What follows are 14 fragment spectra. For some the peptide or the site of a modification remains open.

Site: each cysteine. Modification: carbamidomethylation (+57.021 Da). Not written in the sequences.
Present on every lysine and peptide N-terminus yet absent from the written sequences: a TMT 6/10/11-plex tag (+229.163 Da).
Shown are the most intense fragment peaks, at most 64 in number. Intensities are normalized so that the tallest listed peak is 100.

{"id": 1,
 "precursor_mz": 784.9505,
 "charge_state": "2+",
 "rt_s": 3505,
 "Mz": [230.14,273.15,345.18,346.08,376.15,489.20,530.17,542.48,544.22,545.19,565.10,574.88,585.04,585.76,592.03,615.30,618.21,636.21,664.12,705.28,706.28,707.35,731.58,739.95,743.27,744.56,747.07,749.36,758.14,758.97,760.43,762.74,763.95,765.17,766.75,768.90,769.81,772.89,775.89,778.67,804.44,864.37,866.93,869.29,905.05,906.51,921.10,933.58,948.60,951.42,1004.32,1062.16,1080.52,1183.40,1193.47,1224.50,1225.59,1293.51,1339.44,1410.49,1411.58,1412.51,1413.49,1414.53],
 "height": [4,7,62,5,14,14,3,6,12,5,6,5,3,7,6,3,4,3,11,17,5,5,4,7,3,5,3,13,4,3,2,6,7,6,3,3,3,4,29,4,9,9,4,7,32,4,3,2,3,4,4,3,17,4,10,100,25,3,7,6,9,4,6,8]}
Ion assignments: no ion series assigned
Best hit: no peptide assigned

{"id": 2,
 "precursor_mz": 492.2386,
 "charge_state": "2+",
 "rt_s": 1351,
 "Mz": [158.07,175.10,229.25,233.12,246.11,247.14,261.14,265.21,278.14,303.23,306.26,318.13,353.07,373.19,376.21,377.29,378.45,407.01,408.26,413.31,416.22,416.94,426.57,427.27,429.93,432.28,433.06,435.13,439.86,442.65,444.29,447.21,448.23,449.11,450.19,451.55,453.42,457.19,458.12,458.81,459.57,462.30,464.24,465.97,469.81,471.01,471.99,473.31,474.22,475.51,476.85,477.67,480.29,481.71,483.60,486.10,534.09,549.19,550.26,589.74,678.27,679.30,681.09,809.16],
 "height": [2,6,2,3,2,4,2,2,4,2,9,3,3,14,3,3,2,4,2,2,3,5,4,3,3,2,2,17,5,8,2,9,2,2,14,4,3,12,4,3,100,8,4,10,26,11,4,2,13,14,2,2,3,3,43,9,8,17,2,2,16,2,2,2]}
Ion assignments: no ion series assigned
Best hit: none found

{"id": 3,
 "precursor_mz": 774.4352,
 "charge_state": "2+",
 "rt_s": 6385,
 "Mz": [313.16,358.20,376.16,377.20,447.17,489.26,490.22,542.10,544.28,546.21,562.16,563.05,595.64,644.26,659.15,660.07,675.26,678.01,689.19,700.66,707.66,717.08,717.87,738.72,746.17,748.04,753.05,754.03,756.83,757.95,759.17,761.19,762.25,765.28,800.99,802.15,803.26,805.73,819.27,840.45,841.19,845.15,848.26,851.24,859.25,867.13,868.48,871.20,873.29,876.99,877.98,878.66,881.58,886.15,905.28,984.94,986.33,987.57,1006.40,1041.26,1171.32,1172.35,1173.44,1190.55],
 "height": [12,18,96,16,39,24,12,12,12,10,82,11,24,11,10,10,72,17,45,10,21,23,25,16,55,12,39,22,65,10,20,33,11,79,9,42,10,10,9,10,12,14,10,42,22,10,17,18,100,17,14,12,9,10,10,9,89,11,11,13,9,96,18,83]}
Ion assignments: no ion series assigned
Best hit: no confident match

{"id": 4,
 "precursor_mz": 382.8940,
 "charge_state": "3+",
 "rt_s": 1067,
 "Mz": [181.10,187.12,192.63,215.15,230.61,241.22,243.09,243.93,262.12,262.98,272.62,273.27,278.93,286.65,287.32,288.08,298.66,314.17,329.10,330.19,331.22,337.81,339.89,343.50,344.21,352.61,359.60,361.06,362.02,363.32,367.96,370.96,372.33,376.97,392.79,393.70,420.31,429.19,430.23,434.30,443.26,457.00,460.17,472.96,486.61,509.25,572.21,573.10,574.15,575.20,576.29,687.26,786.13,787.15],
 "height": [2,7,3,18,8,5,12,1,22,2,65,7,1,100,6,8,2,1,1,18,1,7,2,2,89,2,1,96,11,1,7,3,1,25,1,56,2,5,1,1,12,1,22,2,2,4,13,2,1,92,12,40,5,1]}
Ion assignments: no ion series assigned
Best hit: unidentified

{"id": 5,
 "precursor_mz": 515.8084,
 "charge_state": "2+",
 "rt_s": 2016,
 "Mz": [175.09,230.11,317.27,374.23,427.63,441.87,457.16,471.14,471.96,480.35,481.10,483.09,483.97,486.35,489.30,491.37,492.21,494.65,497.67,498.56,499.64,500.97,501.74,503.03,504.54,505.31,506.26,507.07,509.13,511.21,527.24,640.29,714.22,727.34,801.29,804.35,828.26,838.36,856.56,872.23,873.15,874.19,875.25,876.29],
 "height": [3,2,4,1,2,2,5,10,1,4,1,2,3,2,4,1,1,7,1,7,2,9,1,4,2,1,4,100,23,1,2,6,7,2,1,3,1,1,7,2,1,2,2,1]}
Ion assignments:
507.07 precursor-18^2
509.13 b3-18
856.56 b6
714.22 y6
640.29 b4
317.27 b1
175.09 y1
Best hit: SPLLSER (40%)

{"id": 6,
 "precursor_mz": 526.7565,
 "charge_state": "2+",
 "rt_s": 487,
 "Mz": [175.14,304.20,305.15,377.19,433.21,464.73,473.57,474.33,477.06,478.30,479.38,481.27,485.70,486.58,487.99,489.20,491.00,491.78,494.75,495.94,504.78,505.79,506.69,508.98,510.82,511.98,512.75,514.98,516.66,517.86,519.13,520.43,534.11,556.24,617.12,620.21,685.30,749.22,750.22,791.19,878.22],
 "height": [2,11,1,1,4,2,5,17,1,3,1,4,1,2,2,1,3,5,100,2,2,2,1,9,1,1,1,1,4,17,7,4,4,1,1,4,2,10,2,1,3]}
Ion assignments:
517.86 precursor-18^2
304.20 y2
749.22 b5
519.13 b3
620.21 b4
433.21 y3
534.11 y4
878.22 b6
491.00 a3
750.22 b5 13C
Best hit: SSDTEER (35%)

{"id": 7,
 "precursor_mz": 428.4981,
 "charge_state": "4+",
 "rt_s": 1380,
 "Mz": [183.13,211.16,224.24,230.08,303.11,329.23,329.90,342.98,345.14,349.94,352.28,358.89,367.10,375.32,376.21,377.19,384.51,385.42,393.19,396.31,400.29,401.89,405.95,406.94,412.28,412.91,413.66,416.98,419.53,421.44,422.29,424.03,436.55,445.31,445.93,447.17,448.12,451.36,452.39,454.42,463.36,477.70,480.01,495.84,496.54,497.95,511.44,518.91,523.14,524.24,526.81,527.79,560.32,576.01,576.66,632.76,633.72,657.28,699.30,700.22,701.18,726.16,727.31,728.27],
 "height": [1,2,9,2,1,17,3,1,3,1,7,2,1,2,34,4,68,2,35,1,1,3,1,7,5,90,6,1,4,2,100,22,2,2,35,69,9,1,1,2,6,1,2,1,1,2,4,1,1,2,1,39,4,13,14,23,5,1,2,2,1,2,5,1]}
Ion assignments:
422.29 b8^3
447.17 y2
384.51 b7^3
527.79 b6^2
376.21 y1
632.76 b8^2
424.03 precursor-18^4
329.23 y4^2
576.66 b7^2
224.24 y2^2
448.12 y2 13C
463.36 b5^2
377.19 y1 13C
560.32 y3
Best hit: ECIRHEPLAK (85%)
Modified residues: only the fixed ones | Bonds covered: 5 of 9 | Order not fixed by the main ion series: E1-H5

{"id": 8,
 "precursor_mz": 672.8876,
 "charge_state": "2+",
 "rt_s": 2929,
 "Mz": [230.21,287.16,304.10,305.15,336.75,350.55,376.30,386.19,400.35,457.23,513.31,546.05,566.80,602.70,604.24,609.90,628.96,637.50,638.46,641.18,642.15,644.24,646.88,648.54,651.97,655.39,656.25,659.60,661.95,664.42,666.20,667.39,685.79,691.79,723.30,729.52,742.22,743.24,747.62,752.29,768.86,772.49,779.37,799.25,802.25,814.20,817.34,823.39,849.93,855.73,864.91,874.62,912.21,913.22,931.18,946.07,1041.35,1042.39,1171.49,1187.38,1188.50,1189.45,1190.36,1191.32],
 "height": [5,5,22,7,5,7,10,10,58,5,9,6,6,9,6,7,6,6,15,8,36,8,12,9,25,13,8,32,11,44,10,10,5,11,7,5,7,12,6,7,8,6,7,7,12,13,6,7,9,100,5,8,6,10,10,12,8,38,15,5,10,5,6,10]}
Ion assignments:
400.35 b2
304.10 y2
457.23 b3
Best hit: GLGSVVAVEER (30%)

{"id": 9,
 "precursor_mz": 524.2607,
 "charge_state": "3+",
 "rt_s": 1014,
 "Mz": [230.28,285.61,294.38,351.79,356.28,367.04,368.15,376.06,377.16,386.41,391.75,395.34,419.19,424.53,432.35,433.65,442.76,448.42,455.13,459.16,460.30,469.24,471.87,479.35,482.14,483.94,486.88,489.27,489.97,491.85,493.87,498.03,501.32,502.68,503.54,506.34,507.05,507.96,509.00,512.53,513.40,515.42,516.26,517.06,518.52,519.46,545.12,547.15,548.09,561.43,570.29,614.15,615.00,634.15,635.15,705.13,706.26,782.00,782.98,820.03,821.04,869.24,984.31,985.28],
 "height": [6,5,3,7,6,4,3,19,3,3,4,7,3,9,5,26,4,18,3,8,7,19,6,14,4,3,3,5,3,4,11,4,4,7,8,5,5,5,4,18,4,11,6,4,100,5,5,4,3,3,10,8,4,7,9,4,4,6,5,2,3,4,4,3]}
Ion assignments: no ion series assigned
Best hit: none found

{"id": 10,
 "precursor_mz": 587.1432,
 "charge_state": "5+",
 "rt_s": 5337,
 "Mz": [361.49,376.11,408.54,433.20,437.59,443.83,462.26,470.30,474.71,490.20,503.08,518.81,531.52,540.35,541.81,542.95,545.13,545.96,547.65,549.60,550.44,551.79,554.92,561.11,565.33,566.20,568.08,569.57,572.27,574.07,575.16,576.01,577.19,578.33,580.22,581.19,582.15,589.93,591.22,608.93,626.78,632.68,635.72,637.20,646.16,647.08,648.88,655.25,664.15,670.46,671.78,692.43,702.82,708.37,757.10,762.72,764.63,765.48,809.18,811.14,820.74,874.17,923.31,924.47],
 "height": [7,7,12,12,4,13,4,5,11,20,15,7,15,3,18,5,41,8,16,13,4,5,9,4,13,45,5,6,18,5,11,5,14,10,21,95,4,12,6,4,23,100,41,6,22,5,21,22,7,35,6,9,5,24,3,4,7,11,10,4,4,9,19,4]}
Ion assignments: no ion series assigned
Best hit: unidentified

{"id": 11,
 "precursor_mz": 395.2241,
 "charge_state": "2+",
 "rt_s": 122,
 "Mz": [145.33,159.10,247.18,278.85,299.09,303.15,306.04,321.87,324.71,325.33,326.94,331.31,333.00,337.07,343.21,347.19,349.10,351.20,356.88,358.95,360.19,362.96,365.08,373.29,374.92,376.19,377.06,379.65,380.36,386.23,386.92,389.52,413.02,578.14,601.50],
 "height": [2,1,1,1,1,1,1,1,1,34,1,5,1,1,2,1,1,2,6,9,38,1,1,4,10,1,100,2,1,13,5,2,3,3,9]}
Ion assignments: no ion series assigned
Best hit: none found

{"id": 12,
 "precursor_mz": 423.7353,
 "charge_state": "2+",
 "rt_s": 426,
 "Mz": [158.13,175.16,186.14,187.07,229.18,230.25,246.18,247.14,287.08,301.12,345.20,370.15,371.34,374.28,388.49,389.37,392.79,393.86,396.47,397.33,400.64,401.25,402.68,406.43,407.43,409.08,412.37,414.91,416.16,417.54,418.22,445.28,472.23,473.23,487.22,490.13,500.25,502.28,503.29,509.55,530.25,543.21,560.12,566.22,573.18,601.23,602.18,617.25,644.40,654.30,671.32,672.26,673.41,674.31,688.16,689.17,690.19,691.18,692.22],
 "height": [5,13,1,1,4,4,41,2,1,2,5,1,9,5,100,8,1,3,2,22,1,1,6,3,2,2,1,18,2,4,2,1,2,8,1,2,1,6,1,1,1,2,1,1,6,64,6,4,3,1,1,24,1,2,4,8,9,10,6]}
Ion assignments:
601.23 b5
246.18 y2
672.26 b6
397.33 b3-18
414.91 precursor-18^2
175.16 y1
602.18 b5 13C
543.21 y6-17
673.41 b6 13C
Best hit: GGAADAR (50%) / GEGGAAR (5%)

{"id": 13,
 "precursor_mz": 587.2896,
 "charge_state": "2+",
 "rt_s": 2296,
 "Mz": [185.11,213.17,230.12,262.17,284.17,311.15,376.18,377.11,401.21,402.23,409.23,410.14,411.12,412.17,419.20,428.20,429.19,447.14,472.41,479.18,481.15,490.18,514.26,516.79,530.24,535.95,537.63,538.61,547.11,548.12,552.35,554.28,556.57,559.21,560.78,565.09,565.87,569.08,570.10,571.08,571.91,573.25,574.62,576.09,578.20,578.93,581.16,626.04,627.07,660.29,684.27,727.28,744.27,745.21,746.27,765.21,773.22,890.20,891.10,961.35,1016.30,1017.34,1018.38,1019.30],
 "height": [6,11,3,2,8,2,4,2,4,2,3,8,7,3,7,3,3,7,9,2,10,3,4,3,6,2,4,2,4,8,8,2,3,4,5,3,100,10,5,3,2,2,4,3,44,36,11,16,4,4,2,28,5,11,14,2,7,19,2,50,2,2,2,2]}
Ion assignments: no ion series assigned
Best hit: no confident match

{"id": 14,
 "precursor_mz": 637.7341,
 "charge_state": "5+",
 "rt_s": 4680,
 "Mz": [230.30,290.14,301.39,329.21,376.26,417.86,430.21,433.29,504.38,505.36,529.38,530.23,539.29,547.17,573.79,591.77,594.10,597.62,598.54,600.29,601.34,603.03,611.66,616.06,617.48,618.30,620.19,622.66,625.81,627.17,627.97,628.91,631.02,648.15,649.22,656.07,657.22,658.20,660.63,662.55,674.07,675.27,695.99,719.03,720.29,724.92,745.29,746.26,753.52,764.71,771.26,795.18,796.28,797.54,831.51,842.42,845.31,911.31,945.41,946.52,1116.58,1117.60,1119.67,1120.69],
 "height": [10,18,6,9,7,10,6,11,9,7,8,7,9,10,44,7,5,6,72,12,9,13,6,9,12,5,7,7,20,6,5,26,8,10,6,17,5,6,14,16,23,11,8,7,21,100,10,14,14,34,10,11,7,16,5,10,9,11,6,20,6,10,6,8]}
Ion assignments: no ion series assigned
Best hit: no confident match

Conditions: Taxon: Mus musculus. Digestion enzyme: trypsin. Tandem mass spectra were obtained by CID. Fragments were measured at unit resolution, so match them within 0.5 m/z.